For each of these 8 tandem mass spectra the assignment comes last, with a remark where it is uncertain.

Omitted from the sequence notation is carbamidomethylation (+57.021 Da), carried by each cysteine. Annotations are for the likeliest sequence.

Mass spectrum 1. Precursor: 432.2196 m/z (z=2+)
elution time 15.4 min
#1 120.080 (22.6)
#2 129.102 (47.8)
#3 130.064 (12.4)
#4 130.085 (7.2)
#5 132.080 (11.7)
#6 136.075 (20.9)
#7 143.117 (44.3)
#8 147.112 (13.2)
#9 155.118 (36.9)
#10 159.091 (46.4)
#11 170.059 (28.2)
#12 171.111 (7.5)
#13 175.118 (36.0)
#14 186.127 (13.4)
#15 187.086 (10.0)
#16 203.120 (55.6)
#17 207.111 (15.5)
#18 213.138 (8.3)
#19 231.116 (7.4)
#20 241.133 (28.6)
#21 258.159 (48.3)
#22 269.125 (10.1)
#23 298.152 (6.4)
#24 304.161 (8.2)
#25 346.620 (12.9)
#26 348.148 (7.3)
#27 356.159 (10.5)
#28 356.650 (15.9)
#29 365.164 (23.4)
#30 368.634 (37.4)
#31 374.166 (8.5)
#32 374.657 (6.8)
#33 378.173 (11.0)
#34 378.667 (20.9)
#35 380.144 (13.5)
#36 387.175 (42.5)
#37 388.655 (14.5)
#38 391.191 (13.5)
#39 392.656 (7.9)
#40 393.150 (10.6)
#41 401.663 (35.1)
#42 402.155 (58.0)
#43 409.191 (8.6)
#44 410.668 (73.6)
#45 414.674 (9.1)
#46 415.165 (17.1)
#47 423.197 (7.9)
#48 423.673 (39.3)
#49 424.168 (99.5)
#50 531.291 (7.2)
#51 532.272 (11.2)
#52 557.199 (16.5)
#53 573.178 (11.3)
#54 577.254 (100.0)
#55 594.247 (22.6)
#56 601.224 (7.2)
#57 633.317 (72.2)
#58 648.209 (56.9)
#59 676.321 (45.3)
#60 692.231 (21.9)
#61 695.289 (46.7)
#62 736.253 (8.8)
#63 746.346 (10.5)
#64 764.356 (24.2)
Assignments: 175.118 y1, 203.120 a2, 231.116 b2, 304.161 y2, 374.166 y6-NH3++, 532.272 y4, 633.317 y5, 746.346 y6-H2O, 764.356 y6
Ranking:
1) VMTVEER [85%]
2) something unlisted [15%]
Theoretical neutral mass: 862.4219 Da; Error: +3.2 ppm; Source protein: DNA topoisomerase 1 (top-1, O17966); Stretches of unproven order: V4-E5

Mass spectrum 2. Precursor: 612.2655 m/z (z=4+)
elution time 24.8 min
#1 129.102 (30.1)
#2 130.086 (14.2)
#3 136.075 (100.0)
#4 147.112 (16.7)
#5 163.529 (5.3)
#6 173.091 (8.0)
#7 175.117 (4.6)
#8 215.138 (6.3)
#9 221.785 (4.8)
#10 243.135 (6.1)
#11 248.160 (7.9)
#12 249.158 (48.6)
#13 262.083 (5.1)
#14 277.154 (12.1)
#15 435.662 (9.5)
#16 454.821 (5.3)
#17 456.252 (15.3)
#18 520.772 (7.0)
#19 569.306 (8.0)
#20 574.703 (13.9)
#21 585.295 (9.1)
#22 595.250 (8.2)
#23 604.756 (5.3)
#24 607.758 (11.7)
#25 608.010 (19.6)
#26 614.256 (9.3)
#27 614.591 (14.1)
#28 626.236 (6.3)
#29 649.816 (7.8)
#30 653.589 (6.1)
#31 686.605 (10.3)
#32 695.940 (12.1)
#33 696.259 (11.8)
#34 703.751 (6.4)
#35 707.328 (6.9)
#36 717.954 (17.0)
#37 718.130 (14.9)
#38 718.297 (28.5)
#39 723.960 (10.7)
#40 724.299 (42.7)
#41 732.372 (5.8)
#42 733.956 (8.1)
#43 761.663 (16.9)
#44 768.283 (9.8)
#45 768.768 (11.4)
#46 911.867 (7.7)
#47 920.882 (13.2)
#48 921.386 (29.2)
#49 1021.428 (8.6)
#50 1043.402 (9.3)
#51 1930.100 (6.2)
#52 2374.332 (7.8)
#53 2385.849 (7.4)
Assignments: none made
Ranking: no reliable match

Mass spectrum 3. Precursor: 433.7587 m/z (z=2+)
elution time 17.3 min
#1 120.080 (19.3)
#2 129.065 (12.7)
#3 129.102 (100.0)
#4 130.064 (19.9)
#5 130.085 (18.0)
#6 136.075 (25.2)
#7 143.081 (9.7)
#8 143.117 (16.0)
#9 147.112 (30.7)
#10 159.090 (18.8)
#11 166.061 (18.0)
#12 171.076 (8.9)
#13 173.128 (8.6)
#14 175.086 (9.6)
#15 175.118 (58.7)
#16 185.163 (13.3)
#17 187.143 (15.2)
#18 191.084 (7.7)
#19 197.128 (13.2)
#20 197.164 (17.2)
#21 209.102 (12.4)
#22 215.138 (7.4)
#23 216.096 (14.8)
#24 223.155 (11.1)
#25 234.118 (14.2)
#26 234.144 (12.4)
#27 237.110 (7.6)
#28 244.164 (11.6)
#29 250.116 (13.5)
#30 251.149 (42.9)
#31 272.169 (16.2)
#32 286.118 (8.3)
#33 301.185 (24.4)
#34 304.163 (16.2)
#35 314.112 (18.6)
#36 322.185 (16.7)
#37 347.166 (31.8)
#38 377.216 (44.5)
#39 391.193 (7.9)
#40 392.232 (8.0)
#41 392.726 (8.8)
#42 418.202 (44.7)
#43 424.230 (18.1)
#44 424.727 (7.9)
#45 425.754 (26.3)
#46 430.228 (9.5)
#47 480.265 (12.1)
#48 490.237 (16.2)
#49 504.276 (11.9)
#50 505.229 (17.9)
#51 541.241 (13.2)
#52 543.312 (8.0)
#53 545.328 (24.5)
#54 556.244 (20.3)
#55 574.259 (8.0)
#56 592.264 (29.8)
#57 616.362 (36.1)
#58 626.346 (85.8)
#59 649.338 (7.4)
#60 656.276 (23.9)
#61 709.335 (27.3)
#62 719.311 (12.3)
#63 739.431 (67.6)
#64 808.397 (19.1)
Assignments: 129.102 y1-H2O, 130.085 y1-NH3, 147.112 y1, 223.155 a2, 234.144 y2, 251.149 b2, 322.185 b3, 377.216 y7++, 545.328 y5, 616.362 y6
Ranking:
1) LHAPTISK [80%]
2) something unlisted [20%]

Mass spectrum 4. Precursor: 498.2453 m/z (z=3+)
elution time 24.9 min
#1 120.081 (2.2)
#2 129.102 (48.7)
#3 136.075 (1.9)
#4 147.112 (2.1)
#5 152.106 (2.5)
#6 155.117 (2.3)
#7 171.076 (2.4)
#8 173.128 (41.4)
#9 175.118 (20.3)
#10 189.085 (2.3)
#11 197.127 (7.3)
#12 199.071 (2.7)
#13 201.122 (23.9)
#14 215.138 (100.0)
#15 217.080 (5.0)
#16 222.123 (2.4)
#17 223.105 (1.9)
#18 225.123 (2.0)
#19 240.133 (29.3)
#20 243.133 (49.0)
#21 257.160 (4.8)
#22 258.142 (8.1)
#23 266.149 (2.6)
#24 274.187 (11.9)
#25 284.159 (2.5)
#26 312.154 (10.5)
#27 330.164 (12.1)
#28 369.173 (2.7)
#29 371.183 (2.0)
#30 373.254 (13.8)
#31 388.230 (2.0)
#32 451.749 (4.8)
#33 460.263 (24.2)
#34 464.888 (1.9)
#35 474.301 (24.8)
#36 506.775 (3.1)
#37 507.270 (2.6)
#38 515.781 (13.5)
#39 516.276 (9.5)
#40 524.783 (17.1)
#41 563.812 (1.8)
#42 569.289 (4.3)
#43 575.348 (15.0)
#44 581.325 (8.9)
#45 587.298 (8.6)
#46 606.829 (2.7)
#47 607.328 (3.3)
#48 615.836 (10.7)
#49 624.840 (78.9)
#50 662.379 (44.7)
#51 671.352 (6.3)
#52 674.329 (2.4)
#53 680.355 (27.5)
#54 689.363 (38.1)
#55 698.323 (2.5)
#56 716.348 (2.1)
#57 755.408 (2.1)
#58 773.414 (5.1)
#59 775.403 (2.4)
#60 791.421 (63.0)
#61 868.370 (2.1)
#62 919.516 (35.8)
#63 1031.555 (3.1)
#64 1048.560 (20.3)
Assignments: none made
Ranking: no reliable match

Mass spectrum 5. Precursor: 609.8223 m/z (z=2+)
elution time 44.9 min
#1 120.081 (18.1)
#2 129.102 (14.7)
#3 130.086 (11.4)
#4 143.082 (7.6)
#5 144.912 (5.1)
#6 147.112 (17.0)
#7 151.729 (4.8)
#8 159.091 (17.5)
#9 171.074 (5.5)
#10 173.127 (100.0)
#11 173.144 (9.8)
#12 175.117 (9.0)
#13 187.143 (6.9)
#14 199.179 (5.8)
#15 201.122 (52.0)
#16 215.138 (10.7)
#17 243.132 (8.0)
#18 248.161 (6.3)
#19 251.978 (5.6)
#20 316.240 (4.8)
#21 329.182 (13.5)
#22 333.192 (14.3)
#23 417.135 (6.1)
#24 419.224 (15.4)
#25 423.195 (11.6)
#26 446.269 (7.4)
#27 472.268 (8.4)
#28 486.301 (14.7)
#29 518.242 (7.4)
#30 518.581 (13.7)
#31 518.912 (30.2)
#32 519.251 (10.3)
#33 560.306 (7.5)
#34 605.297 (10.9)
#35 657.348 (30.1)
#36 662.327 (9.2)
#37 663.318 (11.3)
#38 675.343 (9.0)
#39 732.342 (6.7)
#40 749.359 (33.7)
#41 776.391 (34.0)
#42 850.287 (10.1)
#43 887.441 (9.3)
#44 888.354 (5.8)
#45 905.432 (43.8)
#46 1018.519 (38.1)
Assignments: 129.102 y1-H2O, 130.086 y1-NH3, 147.112 y1, 159.091 W immonium, 173.127 a2, 201.122 b2, 215.138 internal LE-CO, 243.132 internal LE, 333.192 y2, 446.269 y3, 776.391 y6, 905.432 y7, 1018.519 y8
Ranking:
1) SLLESQDLWK [95%]
Theoretical neutral mass: 1217.6292 Da; Error: +0.7 ppm; Source protein: Mediator of RNA polymerase II transcription subunit 21 (kbp-2, Q8MNT1); Stretches of unproven order: S1-L2, S5-D7

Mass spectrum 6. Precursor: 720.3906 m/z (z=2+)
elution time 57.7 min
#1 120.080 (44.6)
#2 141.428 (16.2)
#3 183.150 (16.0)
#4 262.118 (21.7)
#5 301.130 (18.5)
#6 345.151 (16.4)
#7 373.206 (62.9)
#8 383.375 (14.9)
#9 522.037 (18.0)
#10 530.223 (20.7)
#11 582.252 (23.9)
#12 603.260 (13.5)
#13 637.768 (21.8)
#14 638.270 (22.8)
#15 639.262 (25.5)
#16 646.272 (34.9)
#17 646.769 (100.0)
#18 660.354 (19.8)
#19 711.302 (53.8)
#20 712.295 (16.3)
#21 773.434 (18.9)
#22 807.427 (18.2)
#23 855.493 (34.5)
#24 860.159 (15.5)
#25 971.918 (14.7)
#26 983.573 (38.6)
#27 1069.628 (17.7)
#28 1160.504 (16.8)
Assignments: none made
Ranking: unidentified

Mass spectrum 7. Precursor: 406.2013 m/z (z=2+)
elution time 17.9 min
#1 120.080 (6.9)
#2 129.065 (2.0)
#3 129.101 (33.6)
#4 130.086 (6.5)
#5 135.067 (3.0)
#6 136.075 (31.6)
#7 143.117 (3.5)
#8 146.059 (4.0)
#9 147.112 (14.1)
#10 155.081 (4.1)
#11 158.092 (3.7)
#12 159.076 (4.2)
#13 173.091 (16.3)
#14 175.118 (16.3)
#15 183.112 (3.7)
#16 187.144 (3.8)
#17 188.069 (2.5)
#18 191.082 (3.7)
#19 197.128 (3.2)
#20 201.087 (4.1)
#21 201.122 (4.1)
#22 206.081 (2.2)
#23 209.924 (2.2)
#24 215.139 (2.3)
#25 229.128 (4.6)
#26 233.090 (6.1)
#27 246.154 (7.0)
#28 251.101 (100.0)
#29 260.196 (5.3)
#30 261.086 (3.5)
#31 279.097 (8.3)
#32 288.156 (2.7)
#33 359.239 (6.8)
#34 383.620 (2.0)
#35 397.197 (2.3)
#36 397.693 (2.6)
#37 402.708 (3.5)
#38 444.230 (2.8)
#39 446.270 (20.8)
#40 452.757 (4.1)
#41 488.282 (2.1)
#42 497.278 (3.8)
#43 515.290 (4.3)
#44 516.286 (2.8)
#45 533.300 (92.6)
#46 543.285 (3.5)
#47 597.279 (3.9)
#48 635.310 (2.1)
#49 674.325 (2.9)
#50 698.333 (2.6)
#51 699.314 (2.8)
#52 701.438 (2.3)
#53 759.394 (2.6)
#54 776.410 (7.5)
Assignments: 136.075 Y immonium, 158.092 y1-NH3, 175.118 y1, 183.112 internal SI-H2O, 201.122 internal SI, 229.128 y2-NH3, 246.154 y2, 251.101 a2, 261.086 b2-H2O, 279.097 b2, 288.156 internal SSI, 359.239 y3, 397.197 prec-H2O++, 446.270 y4, 515.290 y5-H2O, 533.300 y5
Ranking:
1) DYSSIAR [85%]
2) something unlisted [15%]
Theoretical neutral mass: 810.3872 Da; Error: +1.1 ppm; Source protein: Vacuolar protein sorting-associated protein 53 homolog (vps-53, P34561); Stretches of unproven order: D1-Y2

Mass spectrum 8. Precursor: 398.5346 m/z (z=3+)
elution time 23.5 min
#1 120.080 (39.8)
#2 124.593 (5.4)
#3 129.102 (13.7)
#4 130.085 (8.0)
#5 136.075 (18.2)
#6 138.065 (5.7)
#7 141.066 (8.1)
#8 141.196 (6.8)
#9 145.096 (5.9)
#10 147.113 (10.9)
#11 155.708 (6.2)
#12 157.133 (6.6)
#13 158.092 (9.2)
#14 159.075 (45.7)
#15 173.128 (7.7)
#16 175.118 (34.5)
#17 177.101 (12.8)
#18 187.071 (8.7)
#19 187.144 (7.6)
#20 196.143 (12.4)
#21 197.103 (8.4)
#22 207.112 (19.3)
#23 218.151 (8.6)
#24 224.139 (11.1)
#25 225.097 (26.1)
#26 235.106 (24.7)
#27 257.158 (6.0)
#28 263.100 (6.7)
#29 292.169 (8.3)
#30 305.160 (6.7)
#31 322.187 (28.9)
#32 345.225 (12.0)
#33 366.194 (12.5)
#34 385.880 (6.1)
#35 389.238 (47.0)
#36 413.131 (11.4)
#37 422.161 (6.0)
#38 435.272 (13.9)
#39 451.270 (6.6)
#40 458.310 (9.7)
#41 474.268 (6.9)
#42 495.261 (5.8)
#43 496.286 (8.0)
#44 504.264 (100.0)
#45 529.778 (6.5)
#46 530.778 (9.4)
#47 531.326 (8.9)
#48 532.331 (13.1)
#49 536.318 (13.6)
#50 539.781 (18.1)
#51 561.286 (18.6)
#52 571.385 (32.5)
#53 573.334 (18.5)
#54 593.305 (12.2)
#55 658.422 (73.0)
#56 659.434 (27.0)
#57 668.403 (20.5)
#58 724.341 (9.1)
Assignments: 120.080 F immonium, 158.092 y1-NH3, 159.075 a2, 175.118 y1, 187.071 b2, 305.160 y2-NH3, 322.187 y2, 435.272 y3, 495.261 y8-H2O++, 504.264 y8++, 530.778 y9-H2O++, 536.318 y4, 539.781 y9++
Ranking:
1) DAGREETIFR [95%]
Theoretical neutral mass: 1192.5836 Da; Error: -1.4 ppm; Source protein: WASH complex subunit homolog 1 (ddl-2, O18195); Stretches of unproven order: G3-E6

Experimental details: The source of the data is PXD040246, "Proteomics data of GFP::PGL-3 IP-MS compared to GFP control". Organism(s): Caenorhabditis elegans. The sample: material: embryos; treatment: heat stress (26 °C); extract: GFP-Trap immunoprecipitation. The peptides result from digestion with trypsin. The peptide ions were fragmented by HCD; the mass spectrometer was Orbitrap Exploris 480.